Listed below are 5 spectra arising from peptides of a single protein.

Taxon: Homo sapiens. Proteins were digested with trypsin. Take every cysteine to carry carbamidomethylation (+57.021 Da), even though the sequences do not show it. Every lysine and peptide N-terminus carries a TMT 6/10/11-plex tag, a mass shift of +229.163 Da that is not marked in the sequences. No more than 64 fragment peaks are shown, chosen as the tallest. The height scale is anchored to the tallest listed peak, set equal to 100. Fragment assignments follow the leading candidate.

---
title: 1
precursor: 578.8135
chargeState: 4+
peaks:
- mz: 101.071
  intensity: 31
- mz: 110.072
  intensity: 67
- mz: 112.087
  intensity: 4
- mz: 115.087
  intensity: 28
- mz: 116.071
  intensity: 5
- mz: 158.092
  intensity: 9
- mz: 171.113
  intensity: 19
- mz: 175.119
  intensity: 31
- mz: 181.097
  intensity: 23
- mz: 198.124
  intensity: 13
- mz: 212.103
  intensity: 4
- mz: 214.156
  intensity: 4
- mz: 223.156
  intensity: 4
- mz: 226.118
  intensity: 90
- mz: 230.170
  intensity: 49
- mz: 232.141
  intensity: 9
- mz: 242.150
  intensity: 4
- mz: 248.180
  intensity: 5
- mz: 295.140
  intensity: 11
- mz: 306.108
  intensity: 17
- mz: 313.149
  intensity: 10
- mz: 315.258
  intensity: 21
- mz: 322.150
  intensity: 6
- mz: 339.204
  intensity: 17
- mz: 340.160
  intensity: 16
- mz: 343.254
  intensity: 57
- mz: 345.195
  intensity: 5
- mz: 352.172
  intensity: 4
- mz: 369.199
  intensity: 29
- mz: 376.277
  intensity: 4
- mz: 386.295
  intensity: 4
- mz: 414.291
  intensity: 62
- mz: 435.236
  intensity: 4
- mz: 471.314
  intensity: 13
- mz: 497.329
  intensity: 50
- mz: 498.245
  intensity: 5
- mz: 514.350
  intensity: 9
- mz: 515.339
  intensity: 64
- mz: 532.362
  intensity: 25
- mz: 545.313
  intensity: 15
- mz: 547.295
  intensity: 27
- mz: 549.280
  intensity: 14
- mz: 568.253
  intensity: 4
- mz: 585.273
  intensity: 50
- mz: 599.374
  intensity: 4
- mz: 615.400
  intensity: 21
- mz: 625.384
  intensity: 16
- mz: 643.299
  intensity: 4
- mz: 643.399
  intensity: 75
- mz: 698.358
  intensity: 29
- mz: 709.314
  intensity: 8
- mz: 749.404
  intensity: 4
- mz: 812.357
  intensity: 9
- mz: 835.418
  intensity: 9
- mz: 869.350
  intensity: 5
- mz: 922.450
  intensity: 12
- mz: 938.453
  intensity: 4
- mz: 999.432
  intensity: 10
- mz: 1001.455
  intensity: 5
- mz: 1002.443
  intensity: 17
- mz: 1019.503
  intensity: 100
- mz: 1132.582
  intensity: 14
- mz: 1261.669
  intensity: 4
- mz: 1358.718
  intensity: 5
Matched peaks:
* 101.071 = imm. Q
* 110.072 = imm. H
* 112.087 = imm. R-NH3
* 158.092 = y1-NH3+
* 175.119 = y1+
* 198.124 = internal QP-CO
* 212.103 = internal NP
* 214.156 = internal QL-CO
* 226.118 = internal QP
* 230.170 = cleaved tag
* 232.141 = y2+
* 242.150 = internal QL
* 295.140 = internal PTN-H2O
* 313.149 = internal PTN
* 315.258 = a1+
* 322.150 = internal PSH
* 339.204 = internal PQL
* 340.160 = internal NPQ
* 343.254 = b1+
* 352.172 = y3-NH3+
* 369.199 = y3+
* 386.295 = a2+
* 414.291 = b2+
* 435.236 = internal LPSH
* 497.329 = b3-H2O+
* 498.245 = y4+
* 515.339 = b3+
* 568.253 = y5-NH3+
* 585.273 = y5+
* 615.400 = a4+
* 625.384 = b4-H2O+
* 643.399 = b4+
* 698.358 = y6+
* 835.418 = y7+
* 922.450 = y8+
* 1019.503 = y9+
* 1132.582 = y10+
Top candidate: IATQPTNPQLPSHISEHGR - confident

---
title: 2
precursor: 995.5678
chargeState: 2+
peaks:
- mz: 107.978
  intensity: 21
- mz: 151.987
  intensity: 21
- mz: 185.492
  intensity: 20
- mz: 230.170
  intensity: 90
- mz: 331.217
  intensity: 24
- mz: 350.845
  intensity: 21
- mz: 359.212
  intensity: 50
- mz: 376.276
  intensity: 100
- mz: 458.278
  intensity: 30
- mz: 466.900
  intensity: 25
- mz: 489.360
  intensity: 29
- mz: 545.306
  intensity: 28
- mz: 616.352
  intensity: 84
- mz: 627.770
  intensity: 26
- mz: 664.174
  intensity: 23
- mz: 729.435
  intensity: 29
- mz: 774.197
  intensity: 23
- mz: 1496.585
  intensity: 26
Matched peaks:
* 230.170 = cleaved tag
* 331.217 = a1+
* 359.212 = b1+
* 376.276 = y1+
* 458.278 = b2+
* 489.360 = y2+
* 616.352 = b4+
* 729.435 = b5+
Top candidate: EVSALECEIQLLK - confident

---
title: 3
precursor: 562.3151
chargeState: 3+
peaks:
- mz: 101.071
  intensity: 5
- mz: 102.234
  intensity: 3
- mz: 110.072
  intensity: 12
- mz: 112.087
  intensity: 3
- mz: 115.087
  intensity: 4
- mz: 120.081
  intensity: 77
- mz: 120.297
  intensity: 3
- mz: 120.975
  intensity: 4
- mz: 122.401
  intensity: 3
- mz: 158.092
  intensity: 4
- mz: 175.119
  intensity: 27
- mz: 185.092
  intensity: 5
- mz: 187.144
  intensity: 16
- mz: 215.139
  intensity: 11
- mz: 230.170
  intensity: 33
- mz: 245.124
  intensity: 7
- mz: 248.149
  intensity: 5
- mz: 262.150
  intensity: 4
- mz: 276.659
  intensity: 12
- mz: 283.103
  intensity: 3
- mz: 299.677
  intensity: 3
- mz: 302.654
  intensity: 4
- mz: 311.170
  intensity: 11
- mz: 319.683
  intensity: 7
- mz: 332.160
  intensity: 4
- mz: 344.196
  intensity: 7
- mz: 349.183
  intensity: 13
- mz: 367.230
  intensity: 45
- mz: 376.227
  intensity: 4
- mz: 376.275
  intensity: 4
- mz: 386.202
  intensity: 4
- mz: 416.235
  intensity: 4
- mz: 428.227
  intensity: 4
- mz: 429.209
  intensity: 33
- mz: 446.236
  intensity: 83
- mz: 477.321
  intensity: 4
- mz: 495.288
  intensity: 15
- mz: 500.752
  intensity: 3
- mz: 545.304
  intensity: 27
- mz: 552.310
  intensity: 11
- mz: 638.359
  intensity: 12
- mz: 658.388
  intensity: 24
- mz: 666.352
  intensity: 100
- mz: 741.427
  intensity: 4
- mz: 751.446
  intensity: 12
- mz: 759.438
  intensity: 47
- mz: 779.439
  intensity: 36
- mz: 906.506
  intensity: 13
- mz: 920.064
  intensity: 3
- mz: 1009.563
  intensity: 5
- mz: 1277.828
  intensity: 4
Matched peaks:
* 101.071 = imm. Q
* 110.072 = imm. H
* 112.087 = imm. R-NH3
* 120.081 = imm. F
* 158.092 = y1-NH3+
* 175.119 = y1+
* 185.092 = internal PS
* 187.144 = internal TL-CO
* 215.139 = internal TL
* 230.170 = cleaved tag
* 245.124 = y2-NH3+
* 248.149 = b2++
* 262.150 = y2+
* 276.659 = b3++
* 332.160 = y3-NH3+
* 349.183 = y3+
* 367.230 = b1+
* 428.227 = y4-H2O+
* 429.209 = y4-NH3+
* 446.236 = y4+
* 495.288 = b2+
* 545.304 = y5+
* 552.310 = b3+
* 638.359 = a4+
* 658.388 = y6+
* 666.352 = b4+
* 741.427 = y7-H2O+
* 751.446 = a5+
* 759.438 = y7+
* 779.439 = b5+
* 906.506 = y8+
Top candidate: HQGNLFTLVPSSR - confident

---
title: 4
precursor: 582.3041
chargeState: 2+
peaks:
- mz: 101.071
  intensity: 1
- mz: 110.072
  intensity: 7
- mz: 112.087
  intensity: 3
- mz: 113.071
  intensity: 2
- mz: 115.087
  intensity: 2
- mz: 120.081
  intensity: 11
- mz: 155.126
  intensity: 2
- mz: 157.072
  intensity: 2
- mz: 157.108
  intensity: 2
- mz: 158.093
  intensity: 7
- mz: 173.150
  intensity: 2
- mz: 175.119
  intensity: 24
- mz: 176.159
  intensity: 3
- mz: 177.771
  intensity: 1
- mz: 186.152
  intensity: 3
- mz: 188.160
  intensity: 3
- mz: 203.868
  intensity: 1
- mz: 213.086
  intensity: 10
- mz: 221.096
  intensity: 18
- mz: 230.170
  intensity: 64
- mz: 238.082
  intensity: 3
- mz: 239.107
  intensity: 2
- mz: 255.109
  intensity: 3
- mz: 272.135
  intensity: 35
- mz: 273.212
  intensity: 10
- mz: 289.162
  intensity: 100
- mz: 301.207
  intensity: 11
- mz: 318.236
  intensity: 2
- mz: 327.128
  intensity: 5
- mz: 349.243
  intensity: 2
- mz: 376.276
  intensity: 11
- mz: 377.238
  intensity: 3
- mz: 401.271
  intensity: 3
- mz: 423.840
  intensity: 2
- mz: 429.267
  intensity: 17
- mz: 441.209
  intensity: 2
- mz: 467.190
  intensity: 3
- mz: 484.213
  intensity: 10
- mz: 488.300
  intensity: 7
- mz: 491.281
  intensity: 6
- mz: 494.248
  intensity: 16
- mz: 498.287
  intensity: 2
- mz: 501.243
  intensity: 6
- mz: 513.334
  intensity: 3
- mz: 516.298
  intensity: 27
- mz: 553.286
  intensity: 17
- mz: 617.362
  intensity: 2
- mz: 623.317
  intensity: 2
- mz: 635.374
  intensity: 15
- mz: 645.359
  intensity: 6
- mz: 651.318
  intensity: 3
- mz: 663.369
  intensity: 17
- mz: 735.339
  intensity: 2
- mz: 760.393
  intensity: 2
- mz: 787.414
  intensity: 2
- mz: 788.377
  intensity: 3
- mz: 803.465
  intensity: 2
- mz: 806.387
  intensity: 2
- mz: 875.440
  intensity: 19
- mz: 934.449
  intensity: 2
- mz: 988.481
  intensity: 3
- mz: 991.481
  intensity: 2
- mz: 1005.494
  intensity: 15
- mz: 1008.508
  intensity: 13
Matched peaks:
* 101.071 = imm. Q
* 112.087 = imm. R-NH3
* 120.081 = imm. F
* 157.108 = y1-H2O+
* 158.093 = y1-NH3+
* 175.119 = y1+
* 213.086 = internal PD
* 230.170 = cleaved tag
* 272.135 = y2-NH3+
* 273.212 = a1+
* 289.162 = y2+
* 301.207 = b1+
* 327.128 = internal PDN
* 401.271 = a2+
* 429.267 = b2+
* 484.213 = y4-NH3+
* 488.300 = a3+
* 498.287 = b3-H2O+
* 501.243 = y4+
* 516.298 = b3+
* 635.374 = a4+
* 645.359 = b4-H2O+
* 663.369 = b4+
* 735.339 = y6+
* 875.440 = b6+
Top candidate: AQSFPDNR - probable

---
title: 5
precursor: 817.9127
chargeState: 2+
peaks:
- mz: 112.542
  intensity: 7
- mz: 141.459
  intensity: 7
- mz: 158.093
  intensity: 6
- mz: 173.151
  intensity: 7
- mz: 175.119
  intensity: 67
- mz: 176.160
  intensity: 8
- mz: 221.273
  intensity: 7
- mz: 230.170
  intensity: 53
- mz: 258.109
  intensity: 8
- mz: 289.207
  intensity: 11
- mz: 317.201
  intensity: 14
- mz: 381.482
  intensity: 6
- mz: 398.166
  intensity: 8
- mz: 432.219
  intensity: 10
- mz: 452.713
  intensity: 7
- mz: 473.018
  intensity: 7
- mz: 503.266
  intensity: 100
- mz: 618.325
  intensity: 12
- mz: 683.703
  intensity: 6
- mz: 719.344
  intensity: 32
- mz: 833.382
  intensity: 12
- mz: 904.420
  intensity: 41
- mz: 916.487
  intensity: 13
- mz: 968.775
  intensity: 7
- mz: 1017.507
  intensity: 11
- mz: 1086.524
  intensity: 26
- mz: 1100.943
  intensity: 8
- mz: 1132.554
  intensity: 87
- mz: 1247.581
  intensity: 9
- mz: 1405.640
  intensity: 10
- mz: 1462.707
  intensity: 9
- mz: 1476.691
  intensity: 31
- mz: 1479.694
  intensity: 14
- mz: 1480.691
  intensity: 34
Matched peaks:
* 158.093 = y1-NH3+
* 175.119 = y1+
* 230.170 = cleaved tag
* 258.109 = internal QE
* 289.207 = a1+
* 317.201 = b1+
* 432.219 = y3+
* 503.266 = b3+
* 618.325 = y5+
* 719.344 = b5+
* 833.382 = b6+
* 904.420 = b7+
* 916.487 = y8+
* 1017.507 = b8+
* 1086.524 = b9-H2O+
* 1132.554 = y10+
* 1247.581 = y11+
Top candidate: SADSENALSVQER - confident

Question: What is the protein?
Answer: Mitogen-activated protein kinase kinase kinase 3 (MAP3K3, Q99759).

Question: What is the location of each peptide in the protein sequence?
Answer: AQSFPDNR (248-255), HQGNLFTLVPSSR (301-313), SADSENALSVQER (337-349), EVSALECEIQLLK (405-417), IATQPTNPQLPSHISEHGR (579-597).

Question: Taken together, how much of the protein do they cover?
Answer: They cover 11% of the protein, 66 of its 626 residues.